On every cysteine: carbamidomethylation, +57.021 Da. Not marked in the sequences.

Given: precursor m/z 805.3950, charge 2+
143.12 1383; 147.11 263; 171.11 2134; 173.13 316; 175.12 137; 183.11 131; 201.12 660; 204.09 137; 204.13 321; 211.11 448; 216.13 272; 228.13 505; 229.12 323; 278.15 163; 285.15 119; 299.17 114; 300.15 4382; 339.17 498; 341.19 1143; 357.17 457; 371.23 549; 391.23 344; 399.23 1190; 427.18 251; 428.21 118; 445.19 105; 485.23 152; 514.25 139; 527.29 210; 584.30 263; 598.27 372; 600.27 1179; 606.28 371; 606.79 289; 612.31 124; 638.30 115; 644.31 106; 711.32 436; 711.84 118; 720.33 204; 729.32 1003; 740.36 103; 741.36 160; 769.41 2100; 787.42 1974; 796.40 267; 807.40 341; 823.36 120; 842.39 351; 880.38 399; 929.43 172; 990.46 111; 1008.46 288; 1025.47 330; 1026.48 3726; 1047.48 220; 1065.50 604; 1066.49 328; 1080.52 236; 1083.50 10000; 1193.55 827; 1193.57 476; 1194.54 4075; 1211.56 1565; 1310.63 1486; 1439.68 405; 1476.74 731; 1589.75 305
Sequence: AVEVQGPSLESGDHGK
Confidence: very strong, 99%
Also possible: none
Molecular formula: C67H108N20O26
Theoretical neutral mass: 1608.7744 Da
Intensity explained: 79%
Bonds covered: 12 of 15
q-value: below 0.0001
Source protein: Neuroblast differentiation-associated protein AHNAK (AHNAK, Q09666)
Position in protein: 288-303
Stretches of unproven order: A1-V2, S11-D13
Peak annotations: a(2) at 143.12, y(1) at 147.11, b(2) at 171.11, SL-CO internal at 173.13, SL-H2O internal at 183.11, SL internal at 201.12, y(2) at 204.13, VE-H2O internal at 211.11, VQ internal at 228.13, VE internal at 229.12, VQG internal at 285.15, b(3) at 300.15, EVQ-H2O internal at 339.17, y(3) at 341.19, EVQ internal at 357.17, a(4) at 371.23, b(4) at 399.23, b(5) at 527.29, b(6) at 584.30, y(6) at 600.27, y(12)++ at 606.28, y(14)-NH3++ at 711.84, y(14)++ at 720.33, y(7) at 729.32, y(8) at 842.39, y(9) at 929.43, y(10)-H2O at 1008.46, y(10) at 1026.48, y(11)-H2O at 1065.50, y(11)-NH3 at 1066.49, b(11)-NH3 at 1080.52, y(11) at 1083.50, y(12)-H2O at 1193.55, y(12)-NH3 at 1194.54, y(12) at 1211.56, y(13) at 1310.63, y(14) at 1439.68

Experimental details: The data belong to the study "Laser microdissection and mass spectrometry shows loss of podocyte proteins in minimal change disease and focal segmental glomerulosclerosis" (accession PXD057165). The sample was obtained from Homo sapiens. Recorded for this sample: material: kidney glomeruli (laser-microdissected, FFPE biopsy); clinical group: membranous nephropathy. The proteins underwent trypsin digestion. Tandem mass spectra were obtained on Q Exactive.